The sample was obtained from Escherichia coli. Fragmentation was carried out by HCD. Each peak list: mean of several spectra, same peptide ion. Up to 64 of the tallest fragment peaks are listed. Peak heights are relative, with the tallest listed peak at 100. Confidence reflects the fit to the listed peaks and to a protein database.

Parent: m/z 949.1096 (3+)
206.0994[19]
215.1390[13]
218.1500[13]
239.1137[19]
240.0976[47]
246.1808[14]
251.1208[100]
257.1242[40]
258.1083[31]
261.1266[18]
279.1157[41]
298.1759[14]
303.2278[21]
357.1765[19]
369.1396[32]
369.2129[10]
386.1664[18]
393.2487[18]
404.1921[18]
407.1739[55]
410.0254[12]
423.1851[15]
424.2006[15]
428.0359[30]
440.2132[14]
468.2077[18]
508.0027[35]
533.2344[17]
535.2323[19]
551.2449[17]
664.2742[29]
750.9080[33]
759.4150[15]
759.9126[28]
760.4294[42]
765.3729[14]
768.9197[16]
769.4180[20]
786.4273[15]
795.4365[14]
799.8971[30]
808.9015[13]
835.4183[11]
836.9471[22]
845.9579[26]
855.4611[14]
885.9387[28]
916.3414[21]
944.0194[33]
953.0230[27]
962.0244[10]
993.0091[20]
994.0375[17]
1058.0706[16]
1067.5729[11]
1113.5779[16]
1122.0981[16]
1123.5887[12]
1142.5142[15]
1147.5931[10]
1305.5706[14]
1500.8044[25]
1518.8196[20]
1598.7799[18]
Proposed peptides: {"MFQQEVTIT(ph)APN(deam)GLHT(ph)RPAAQFVK": "50%", "MFQQEVT(ph)ITAPN(deam)GLHT(ph)RPAAQFVK": "40%"}
Localization is not certain.
Protein: Phosphocarrier protein HPr (ptsH, P0AA04) | Taxon: Escherichia coli
What each peak is (top candidate):
  246.1808 y2
  251.1208 a2
  279.1157 b2
  357.1765 int. QEV
  386.1664 int. QQE
  393.2487 y3
  404.1921 int. FQQ
  407.1739 b3
  533.2344 int. FQQE
  535.2323 b4
  664.2742 b5
  759.9126 y14-H3PO4^2+
  760.4294 y7
  795.4365 y15-H3PO4^2+
  799.8971 y14-H2O^2+
  808.9015 y14^2+
  835.4183 y15-H2O^2+
  885.9387 y16-H3PO4^2+
  993.0091 y18-H3PO4^2+
  1518.8196 y14-H3PO4
  1598.7799 y14-H2O